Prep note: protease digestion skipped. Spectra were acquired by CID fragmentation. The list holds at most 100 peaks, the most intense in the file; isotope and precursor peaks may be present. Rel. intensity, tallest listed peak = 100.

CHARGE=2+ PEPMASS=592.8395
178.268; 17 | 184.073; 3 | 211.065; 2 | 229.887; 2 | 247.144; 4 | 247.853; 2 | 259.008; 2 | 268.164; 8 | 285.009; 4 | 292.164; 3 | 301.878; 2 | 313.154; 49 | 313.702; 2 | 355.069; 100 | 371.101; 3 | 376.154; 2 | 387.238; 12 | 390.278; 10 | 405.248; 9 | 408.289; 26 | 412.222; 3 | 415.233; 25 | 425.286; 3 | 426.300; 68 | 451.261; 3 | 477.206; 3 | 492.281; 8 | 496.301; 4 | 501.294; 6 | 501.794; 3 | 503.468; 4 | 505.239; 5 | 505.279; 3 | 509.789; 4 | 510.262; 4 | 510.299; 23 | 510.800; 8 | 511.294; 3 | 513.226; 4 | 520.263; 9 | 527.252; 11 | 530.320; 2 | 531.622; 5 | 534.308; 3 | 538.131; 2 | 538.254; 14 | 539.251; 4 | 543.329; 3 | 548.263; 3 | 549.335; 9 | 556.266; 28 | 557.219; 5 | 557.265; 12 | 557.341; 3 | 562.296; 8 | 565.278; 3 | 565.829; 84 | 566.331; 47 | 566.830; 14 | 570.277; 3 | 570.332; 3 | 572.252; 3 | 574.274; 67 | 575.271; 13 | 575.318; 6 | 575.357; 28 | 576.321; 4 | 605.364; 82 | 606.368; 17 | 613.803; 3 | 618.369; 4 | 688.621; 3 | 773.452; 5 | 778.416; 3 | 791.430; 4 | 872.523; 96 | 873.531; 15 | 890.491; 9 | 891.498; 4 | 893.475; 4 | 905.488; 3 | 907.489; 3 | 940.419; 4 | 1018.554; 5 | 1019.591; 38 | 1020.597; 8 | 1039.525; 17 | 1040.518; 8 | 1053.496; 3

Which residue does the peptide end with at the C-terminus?
The residue is phenylalanine (F).

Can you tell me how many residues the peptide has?
10 residues in total.

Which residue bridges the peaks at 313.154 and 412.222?
A difference of 99.068 is observed; it matches valine (V), residue mass 99.068.

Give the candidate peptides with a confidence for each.
  KYLSIPAVFF (confident, 99%)

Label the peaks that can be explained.
PAV internal 268.164, b2 292.164, y2 313.154, b3 405.248, y3 412.222, PAVF internal 415.233, b4 492.281, b9-H2O²⁺ 501.294, b9-H2O²⁺ 13C 501.794, b9²⁺ 510.299, b9²⁺ 13C 510.800, b5 605.364, b5 13C 606.368, b7 773.452, b8 872.523, b8 13C 873.531, b9 1019.591, b9 13C 1020.597

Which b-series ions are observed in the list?
b2, b3, b4, b5, b7, b8 and b9.